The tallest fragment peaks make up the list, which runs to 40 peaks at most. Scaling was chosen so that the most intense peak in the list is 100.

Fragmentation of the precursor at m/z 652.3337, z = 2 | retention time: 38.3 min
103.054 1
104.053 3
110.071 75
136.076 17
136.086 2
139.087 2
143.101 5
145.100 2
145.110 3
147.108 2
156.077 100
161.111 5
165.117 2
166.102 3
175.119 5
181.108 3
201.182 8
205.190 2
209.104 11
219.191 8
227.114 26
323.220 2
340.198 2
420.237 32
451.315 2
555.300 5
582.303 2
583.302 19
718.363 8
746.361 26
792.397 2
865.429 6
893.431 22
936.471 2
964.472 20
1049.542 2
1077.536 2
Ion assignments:
| m/z | ion |
|---|---|
| 156.077 | y1 +H |
| 227.114 | y2 +A |
| 340.198 | y3 +L |
| 420.237 | b1 +(itraq8)-D |
| 583.302 | b2 +Y |
| 746.361 | b3 +Y |
| 893.431 | b4 +F |
| 964.472 | b5 +A |
| 209.104 | y2-H2O |
| 555.300 | a2 |
| 718.363 | a3 |
| 936.471 | a5 |
| 110.071 | H immonium |
| 136.076 | Y immonium |
Top candidate: (itraq8)-DYYFALAH
Est. probability: 0.99
Modified residues: an iTRAQ 8-plex tag on the N-terminus | Calculated monoisotopic mass: 1302.6551 Da | Mass error: -1.8 ppm | Bond coverage: 7 of 7 | Peptide ends: one end was not made by the enzyme | Residues whose order the peaks leave open: none

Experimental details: Sample organism: Ctenopharyngodon idella. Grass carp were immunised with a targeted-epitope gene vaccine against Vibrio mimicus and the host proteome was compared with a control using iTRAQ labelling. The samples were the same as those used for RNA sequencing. The peptides result from digestion with trypsin. Run on Q Exactive.